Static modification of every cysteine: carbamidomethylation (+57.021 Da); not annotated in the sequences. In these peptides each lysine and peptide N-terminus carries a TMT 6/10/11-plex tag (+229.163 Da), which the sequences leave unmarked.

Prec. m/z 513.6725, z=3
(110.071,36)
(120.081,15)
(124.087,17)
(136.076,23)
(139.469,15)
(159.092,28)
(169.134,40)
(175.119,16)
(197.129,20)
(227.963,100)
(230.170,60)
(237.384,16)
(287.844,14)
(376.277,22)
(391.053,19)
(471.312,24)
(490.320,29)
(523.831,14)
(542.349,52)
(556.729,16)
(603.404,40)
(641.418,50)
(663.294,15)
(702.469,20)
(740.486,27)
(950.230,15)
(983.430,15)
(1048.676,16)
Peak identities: whole tag (230.17) | y1 (376.28) | b2 (471.31) | y2 (490.32) | b3 (542.35) | y3 (603.40) | b4 (641.42) | y4 (702.47) | b5 (740.49)
Plausible peptides:
#1 QLAVVPVLNK - confident
Modified residues: only the fixed ones; Chemical formula: C66[13C]8H129N15[15N]2O17; Backbone bonds with an ion: 8 of 9; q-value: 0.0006; Neutral mass: 1537.996 Da

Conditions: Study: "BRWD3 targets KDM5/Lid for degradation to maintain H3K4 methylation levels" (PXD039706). organism=Drosophila melanogaster. Recorded for this sample: material: embryos; time: 18-24 h after egg laying; extract: anti-HA immunoprecipitation; mixed conditions: BRWD3-HA IP and Oregon-R control IP, 3 replicates each. The proteins were cleaved with trypsin. MS/MS on Orbitrap Fusion, fragmentation by HCD.